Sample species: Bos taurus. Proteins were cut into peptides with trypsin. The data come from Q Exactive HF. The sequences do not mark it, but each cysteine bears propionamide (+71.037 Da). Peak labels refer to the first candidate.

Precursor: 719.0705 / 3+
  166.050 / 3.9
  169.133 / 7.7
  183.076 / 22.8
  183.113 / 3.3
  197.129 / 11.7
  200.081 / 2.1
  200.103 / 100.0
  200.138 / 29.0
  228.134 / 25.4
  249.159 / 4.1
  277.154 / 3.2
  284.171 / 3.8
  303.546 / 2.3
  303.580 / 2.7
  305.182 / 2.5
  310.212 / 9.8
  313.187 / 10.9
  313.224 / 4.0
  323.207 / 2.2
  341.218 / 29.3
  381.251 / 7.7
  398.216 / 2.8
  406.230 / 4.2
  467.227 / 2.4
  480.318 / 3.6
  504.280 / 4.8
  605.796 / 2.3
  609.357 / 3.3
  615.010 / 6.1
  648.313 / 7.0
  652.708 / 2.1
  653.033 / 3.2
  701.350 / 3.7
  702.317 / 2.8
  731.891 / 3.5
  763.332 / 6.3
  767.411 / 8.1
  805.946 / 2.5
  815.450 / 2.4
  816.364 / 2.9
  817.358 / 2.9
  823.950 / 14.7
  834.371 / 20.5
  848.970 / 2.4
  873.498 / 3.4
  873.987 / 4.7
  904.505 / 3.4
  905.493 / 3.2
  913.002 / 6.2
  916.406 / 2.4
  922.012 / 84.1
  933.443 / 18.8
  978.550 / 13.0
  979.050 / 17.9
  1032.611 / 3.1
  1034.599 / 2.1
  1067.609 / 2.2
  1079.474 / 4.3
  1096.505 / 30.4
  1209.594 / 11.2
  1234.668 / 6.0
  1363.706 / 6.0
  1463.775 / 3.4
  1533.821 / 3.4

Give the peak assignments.
200.103	b2
922.012	y17^2
183.076	b2-NH3
979.050	y18^2 isotope
823.950	y15^2
978.550	y18^2
197.129	internal PV
313.187	b3
310.212	internal IPV
767.411	y14^2
381.251	internal PVIA
169.133	internal PV-CO
913.002	y17-H2O^2
615.010	y17^3
1363.706	y12
1234.668	y11
406.230	y4
480.318	internal PVIAV
731.891	y13^2
904.505	y8
1533.821	y14
609.357	internal PVIAVE
1032.611	y9
305.182	y3
652.708	y18^3

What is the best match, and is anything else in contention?
AQIPVIAVESDKKQLETASK [secure, 99%]